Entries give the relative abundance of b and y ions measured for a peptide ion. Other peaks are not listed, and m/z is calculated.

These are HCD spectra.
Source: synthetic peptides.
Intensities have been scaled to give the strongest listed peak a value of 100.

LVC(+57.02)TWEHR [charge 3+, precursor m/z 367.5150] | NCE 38
156.593 2 y2++
175.119 83 y1+
213.160 5 b2+
312.178 100 y2+
314.154 3 y4++
364.677 1 y5++
441.220 40 y3+
627.300 51 y4+
728.347 37 y5+
888.378 13 y6+

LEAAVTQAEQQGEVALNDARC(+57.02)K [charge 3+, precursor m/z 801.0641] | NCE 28
147.113 3 y1+
243.134 38 b2+
307.143 2 y2+
314.171 31 b3+
385.208 20 b4+
463.245 2 y3+
474.240 1 y8++
484.277 9 b5+
534.282 9 y4+
585.324 3 b6+
616.806 2 y11++
649.309 4 y5+
680.836 3 y12++
713.383 2 b7+
744.865 7 y13++
763.352 9 y6+
809.386 19 y14++
844.905 39 y15++
876.436 7 y7+
908.934 19 y16++
947.473 13 y8+
959.458 100 y17++
1008.992 36 y18++
1044.511 21 y19++
1046.541 6 y9+
1080.029 38 y20++
1144.550 7 y21++
1175.584 3 y10+
1232.605 8 y11+
1360.664 5 y12+
1488.722 3 y13+
1617.765 2 y14+

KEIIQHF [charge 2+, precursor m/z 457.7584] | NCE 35
166.086 31 y1+
258.145 10 b2+
272.648 1 y4++
303.145 100 y2+
306.689 1 b5++
329.190 1 y5++
371.229 10 b3+
375.219 7 b6++
431.204 14 y3+
484.313 5 b4+
544.288 16 y4+
612.372 11 b5+
657.372 19 y5+
786.414 16 y6+

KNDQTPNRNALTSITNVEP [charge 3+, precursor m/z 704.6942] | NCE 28
116.071 100 y1+
245.113 7 y2+
358.172 4 b3+
570.281 4 b10++
587.278 3 b5+
626.823 6 b11++
677.347 15 b12++
720.863 25 b13++
763.402 7 y14++
777.405 25 b14++
827.929 24 b15++
884.950 77 b16++
934.485 38 b17++
935.469 6 y17++
999.006 42 b18++

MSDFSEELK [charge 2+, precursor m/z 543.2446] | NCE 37
147.113 100 y1+
219.080 33 b2+
260.197 65 y2+
334.107 20 b3+
389.239 38 y3+
518.282 33 y4+
605.314 62 y5+
752.383 58 y6+
867.409 52 y7+
954.441 89 y8+

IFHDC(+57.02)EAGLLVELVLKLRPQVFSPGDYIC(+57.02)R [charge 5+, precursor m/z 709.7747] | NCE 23
175.119 10 y1+
224.620 12 y3++
261.160 6 b2+
306.152 42 y4++
335.150 64 y2+
337.142 5 b5++
363.666 17 y5++
392.176 3 y6++
398.219 3 b3+
401.663 24 b6++
437.182 35 b7++
440.703 93 y7++
448.234 92 y3+
465.692 20 b8++
484.219 14 y8++
513.246 7 b4+
522.234 35 b9++
578.776 16 b10++
611.297 46 y4+
628.311 8 b11++
692.832 9 b12++
721.070 4 y18+++
726.324 20 y5+
749.374 9 b13++
764.084 12 y19+++
783.345 25 y6+
797.107 80 y20+++
798.908 9 b14++
802.319 18 b6+
811.122 14 b21+++
834.802 100 y21+++
855.450 10 b15++
860.145 19 b22+++
872.496 14 y22+++
873.356 12 b7+
880.398 20 y7+
889.156 74 b23+++
891.503 74 y23+++
915.182 18 y24+++
930.377 41 b8+
940.514 15 b25+++
978.856 48 b26+++
1033.211 9 b27+++
1043.462 21 b9+

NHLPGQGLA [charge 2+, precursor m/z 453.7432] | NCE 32
203.139 10 y2+
231.627 1 b4++
252.109 37 b2+
260.137 3 b5++
324.167 16 b6++
352.677 24 b7++
365.193 100 b3+
388.219 1 y4+
409.219 1 b8++
462.246 2 b4+
519.267 13 b5+
542.293 2 y6+
647.326 8 b6+
655.377 1 y7+
704.347 99 b7+
817.432 3 b8+

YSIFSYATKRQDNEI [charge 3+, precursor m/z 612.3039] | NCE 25
132.102 6 y1+
251.103 29 b2+
364.187 2 b3+
511.255 2 b4+
537.781 2 y9++
619.312 9 y10++
662.828 34 y11++
736.362 82 y12++
792.904 100 y13++
836.420 80 y14++
852.405 5 b14++

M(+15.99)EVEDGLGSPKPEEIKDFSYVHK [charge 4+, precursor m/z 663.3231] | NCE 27
147.113 15 y1+
277.085 43 b2+
284.172 13 y2+
376.154 35 b3+
383.240 2 y3+
390.706 2 y6++
448.219 5 y7++
505.196 5 b4+
512.267 10 y8++
546.303 4 y4+
568.809 41 y9++
572.970 9 y14+++
601.981 6 y15+++
620.223 4 b5+
620.988 16 y16+++
633.330 13 y10++
633.336 13 y5+
658.683 3 y17+++
673.319 4 b18+++
677.245 4 b6+
677.690 29 y18+++
693.316 2 b13++
716.032 33 y19+++
746.378 17 y12++
756.684 2 b20+++
757.838 8 b14++
759.046 100 y20+++
780.404 18 y6+
790.329 6 b7+
792.069 98 y21+++
810.425 4 y13++
814.380 9 b15++
835.083 17 y22+++
847.350 3 b8+
858.951 16 y14++
878.427 3 b16++
895.431 31 y7+
902.467 6 y15++
930.978 17 y16++
987.520 2 y17++
1016.031 3 y18++
1023.526 4 y8+
1073.544 3 y19++

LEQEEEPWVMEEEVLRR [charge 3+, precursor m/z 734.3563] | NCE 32
175.119 21 y1+
243.134 26 b2+
531.274 5 y8++
580.808 12 y9++
673.848 4 y10++
722.374 100 y11++
786.896 30 y12++
851.417 48 y13++
915.938 53 y14++
979.967 47 y15++
1044.489 17 y16++

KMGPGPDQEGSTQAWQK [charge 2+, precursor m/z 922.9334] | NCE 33
147.113 21 y1+
260.143 7 b2+
275.171 48 y2+
317.164 9 b3+
414.217 2 b4+
453.227 5 y8++
461.251 64 y3+
471.238 8 b5+
532.288 37 y4+
639.291 6 y11++
657.293 10 b13++
660.346 12 y5+
683.318 41 b7+
687.818 11 y12++
692.812 26 b14++
716.329 6 y13++
761.394 14 y6+
764.855 77 y14++
785.851 16 b15++
793.366 100 y15++
811.377 12 b8+
848.426 6 y7+
849.881 15 b16++
858.886 24 y16++
905.448 48 y8+
940.419 20 b9+
997.441 11 b10+
1034.490 17 y9+
1084.473 12 b11+
1162.549 22 y10+
1185.521 11 b12+
1277.576 6 y11+
1313.579 22 b13+
1374.628 13 y12+
1384.616 56 b14+
1431.650 10 y13+
1570.695 19 b15+
1585.724 7 y15+
1698.754 2 b16+
1716.765 2 y16+

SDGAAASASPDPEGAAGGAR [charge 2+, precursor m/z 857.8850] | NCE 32
175.119 3 y1+
203.066 3 b2+
246.156 1 y2+
260.088 14 b3+
303.178 2 y3+
331.125 12 b4+
360.199 6 y4+
402.162 13 b5+
431.236 6 y5+
473.199 8 b6+
499.239 4 y11++
502.273 2 y6+
542.755 3 y12++
559.295 10 y7+
560.231 4 b7+
631.268 3 b8+
688.337 1 y8+
718.300 3 b9+
785.390 100 y9+
900.417 4 y10+
930.380 1 b11+
997.470 53 y11+
1084.502 34 y12+
1155.539 18 y13+
1242.571 31 y14+
1313.608 14 y15+
1384.645 5 y16+

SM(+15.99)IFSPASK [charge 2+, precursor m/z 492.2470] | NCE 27
147.113 3 y1+
201.621 1 y4++
234.145 9 y2+
235.075 100 b2+
305.182 2 y3+
318.671 1 y6++
348.159 20 b3+
375.213 2 y7++
402.235 33 y4+
448.731 7 y8++
489.267 26 y5+
495.227 2 b4+
582.259 1 b5+
636.335 52 y6+
749.419 71 y7+
837.381 1 b8+
896.455 1 y8+

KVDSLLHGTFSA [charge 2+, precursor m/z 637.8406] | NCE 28
177.087 45 y2+
228.171 22 b2+
324.155 32 y3+
343.198 31 b3+
397.232 13 b7++
425.203 7 y4+
425.743 26 b8++
430.230 5 b4+
476.267 95 b9++
482.225 20 y5+
543.314 23 b5+
549.801 95 b10++
593.317 100 b11++
619.283 85 y6+
656.398 45 b6+
732.367 27 y7+
793.457 71 b7+
845.452 10 y8+
850.478 16 b8+
932.484 27 y9+
951.526 26 b9+
1047.510 80 y10+
1098.594 13 b10+
1146.579 42 y11+
1185.626 2 b11+